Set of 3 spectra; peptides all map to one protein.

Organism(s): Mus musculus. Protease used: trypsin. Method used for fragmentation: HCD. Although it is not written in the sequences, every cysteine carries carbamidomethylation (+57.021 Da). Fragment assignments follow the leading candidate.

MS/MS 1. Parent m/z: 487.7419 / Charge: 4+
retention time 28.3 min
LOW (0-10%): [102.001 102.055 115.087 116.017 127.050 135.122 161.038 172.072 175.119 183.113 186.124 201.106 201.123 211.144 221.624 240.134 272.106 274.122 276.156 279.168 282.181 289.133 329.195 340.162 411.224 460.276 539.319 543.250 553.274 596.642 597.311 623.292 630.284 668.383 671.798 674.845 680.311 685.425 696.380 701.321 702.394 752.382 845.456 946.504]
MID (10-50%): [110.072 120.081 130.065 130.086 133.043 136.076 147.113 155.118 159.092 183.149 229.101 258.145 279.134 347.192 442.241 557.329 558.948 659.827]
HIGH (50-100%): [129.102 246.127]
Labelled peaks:
147.113 y1 +K
276.156 y2 +E
347.192 y3 +A
460.276 y4 +I
557.329 y5 +P
279.168 y5^2+
685.425 y6 +K
845.456 y7 +C
946.504 y8 +T
659.827 y11^2+ +GEW
752.382 y13^2+ +GK
558.948 y15^3+ +GN
596.642 y16^3+ +L
274.122 b2 +CL
129.102 y1-H2O
130.086 y1-NH3
258.145 y2-H2O
539.319 y5-H2O
543.250 b10-H2O^2+
133.043 a1
246.127 a2
172.072 internal GN
183.149 internal PI-CO
186.124 internal GK
211.144 internal PI
282.181 internal PIA
289.133 internal CK
411.224 internal PIAE
102.055 imm. E
159.092 imm. W
Interpretation: CLGNGKGEWTCKPIAEK
Assignment confidence: 0.99

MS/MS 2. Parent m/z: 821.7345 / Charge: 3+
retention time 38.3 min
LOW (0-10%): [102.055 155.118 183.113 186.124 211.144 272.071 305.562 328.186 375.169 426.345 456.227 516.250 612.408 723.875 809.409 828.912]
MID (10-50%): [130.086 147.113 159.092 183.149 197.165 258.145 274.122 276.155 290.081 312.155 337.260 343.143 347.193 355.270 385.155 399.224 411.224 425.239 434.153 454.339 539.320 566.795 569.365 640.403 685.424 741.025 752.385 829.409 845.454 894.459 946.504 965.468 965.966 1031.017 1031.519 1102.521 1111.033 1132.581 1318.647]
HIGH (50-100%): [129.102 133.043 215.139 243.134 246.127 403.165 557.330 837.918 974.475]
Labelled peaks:
147.113 y1 +K
276.155 y2 +E
347.193 y3 +A
557.330 y5 +PI
685.424 y6 +K
845.454 y7 +C
946.504 y8 +T
1132.581 y9 +W
566.795 y9^2+
1318.647 y11 +GE
723.875 y12^2+ +K
752.385 y13^2+ +G
809.409 y14^2+ +N
837.918 y15^2+ +G
894.459 y16^2+ +L
974.475 y17^2+ +C
1031.017 y18^2+ +L
1111.033 y19^2+ +C
741.025 y19^3+
243.134 b2 +LE
403.165 b3 +C
516.250 b4 +L
129.102 y1-H2O
130.086 y1-NH3
258.145 y2-H2O
539.320 y5-H2O
828.912 y15-H2O^2+
829.409 y15-NH3^2+
965.468 y17-H2O^2+
965.966 y17-NH3^2+
1102.521 y19-NH3^2+
385.155 b3-H2O
215.139 a2
375.169 a3
183.149 internal PI-CO
186.124 internal GK
211.144 internal PI
246.127 internal CL-CO
272.071 internal EC-H2O
274.122 internal CL
290.081 internal EC
411.224 internal PIAE
434.153 internal CLC
102.055 imm. E
133.043 imm. C(cam)
159.092 imm. W
1031.519 y18^2+ M+1
Interpretation: LECLCLGNGKGEWTCKPIAEK
Assignment confidence: 0.99

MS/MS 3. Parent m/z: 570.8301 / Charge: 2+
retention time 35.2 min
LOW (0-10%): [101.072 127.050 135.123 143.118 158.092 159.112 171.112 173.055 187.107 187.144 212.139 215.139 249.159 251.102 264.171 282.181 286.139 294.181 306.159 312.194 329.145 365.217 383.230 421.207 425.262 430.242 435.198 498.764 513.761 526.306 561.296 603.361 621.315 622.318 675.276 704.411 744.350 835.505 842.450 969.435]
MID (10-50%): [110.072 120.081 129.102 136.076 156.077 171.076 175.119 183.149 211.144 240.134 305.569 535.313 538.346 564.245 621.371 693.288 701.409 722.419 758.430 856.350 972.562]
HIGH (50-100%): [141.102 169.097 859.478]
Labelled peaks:
156.077 y1 +H
425.262 y3 +IR
538.346 y4 +I
701.409 y5 +Y
758.430 y6 +G
859.478 y7 +T
430.242 y7^2+
972.562 y8 +I
535.313 y9^2+ +P
169.097 b2 +AP
282.181 b3 +I
383.230 b4 +T
842.450 y7-NH3
526.306 y9-H2O^2+
264.171 b3-H2O
365.217 b4-H2O
141.102 a2
183.149 internal PI-CO
187.144 internal IT-CO
211.144 internal PI
215.139 internal IT
294.181 internal PIT-H2O
312.194 internal PIT
110.072 imm. H
136.076 imm. Y
Interpretation: APITGYIIRH
Assignment confidence: 0.99

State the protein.
Fibronectin (Fn1, P11276).